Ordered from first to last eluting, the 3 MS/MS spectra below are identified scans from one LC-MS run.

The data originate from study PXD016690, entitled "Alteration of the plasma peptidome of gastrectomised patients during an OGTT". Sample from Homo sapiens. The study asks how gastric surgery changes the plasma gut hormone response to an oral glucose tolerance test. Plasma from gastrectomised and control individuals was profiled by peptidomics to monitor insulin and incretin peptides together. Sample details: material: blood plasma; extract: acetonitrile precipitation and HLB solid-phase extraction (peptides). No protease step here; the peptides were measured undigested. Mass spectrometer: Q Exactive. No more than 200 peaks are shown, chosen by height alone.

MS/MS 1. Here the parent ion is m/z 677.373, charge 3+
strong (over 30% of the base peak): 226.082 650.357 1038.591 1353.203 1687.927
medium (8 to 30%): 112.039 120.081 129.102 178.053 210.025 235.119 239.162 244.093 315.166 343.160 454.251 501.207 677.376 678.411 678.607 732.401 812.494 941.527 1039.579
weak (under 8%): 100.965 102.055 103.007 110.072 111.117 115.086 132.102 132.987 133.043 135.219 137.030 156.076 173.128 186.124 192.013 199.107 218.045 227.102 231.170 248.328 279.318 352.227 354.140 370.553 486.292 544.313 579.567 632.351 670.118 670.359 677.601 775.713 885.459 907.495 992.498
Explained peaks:
ion	m/z
y1	132.102
y2	231.170
y5	486.292
y8	812.494
y9	941.527
y10	1038.591
y16	1687.927
b2	244.093
b3	343.160
b9	992.498
b2-H2O	226.082
a1	102.055
a3	315.166
internal PE-CO	199.107
internal PE	227.102
internal PH	235.119
internal PHKSSL	650.357
imm H	110.072
Proposed sequence: [Acetyl]-SNVPHKSSLPEGIRPGTVL
Probability correct: 0.90

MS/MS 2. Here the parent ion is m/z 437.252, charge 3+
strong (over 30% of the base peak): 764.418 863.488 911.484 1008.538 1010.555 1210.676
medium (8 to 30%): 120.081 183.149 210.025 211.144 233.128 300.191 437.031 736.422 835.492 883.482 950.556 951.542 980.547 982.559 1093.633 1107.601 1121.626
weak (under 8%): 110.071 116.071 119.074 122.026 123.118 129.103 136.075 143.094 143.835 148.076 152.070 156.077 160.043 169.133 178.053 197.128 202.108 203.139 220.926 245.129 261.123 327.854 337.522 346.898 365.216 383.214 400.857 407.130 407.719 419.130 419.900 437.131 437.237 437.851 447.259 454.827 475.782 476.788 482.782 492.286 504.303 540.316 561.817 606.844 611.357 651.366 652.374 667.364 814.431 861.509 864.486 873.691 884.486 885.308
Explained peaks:
ion	m/z
y2	203.139
y3	300.191
y4	447.259
y8	950.556
y8^2	475.782
y10	1210.676
b2	197.128
b7	863.488
b8	1010.555
b9	1107.601
a2	169.133
a7	835.492
a8	982.559
internal PRIH	504.303
internal PYPRIH	764.418
imm H	110.071
imm F	120.081
imm Y	136.075
b7 M+1	864.486
Proposed sequence: VPYPRIHFPLA
Probability correct: 0.90

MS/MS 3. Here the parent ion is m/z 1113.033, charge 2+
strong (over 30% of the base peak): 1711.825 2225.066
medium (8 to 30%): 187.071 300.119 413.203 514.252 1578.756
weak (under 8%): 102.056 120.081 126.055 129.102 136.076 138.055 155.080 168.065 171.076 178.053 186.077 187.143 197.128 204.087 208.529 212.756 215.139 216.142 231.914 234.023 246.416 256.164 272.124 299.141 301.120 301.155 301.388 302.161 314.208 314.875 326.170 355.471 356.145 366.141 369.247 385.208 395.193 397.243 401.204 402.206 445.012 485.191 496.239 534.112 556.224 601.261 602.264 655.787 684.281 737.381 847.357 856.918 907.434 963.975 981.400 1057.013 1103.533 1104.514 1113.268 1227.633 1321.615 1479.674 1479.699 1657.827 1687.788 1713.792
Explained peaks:
ion	m/z
y7	737.381
y11	1227.633
y15	1711.825
b2	171.076
b3	300.119
b4	413.203
b5	514.252
b4-H2O	395.193
b5-H2O	496.239
a3	272.124
a4	385.208
parent-NH3^2	1104.514
parent	2225.066
internal PEE	356.145
internal GELT	401.204
internal PEEE	485.191
internal PEEEA	556.224
internal PEEEAQ	684.281
imm E	102.056
imm F	120.081
imm Y	136.076
b3 M+1	301.120
internal GELT M+1	402.206
Proposed sequence: [Acetyl]-AGELTPEEEAQYKKAFSAVD
Probability correct: 0.90